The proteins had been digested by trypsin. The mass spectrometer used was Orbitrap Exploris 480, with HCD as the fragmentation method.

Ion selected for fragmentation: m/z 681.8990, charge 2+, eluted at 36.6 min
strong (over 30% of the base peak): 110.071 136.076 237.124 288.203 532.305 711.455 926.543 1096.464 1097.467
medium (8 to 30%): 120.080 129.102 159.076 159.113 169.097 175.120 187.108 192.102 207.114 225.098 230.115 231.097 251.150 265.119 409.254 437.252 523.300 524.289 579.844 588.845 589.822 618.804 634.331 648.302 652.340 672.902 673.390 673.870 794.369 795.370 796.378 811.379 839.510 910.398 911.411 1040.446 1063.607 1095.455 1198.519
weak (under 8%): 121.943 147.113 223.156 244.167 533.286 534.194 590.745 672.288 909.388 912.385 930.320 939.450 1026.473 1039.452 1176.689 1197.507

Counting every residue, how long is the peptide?
Residues: 12.

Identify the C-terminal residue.
Arginine, symbol R.

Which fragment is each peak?
110.071 Imm-H | 159.113 a2 | 169.097 b2-H2O | 175.120 y1 | 187.108 b2 | 223.156 LH-CO internal | 225.098 HS internal | 251.150 LH internal | 288.203 y2 | 409.254 a4 | 437.252 b4 | 523.300 y9-H2O++ | 524.289 b5 | 532.305 y9++ | 579.844 y10-H2O++ | 588.845 y10++ | 634.331 b6-H2O | 652.340 b6 | 672.902 precursor-H2O++ | 673.390 precursor-NH3++ | 711.455 y6 | 839.510 y7 | 926.543 y8 | 1063.607 y9 | 1176.689 y10

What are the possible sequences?
  SVLHSQPIVNIR (99%)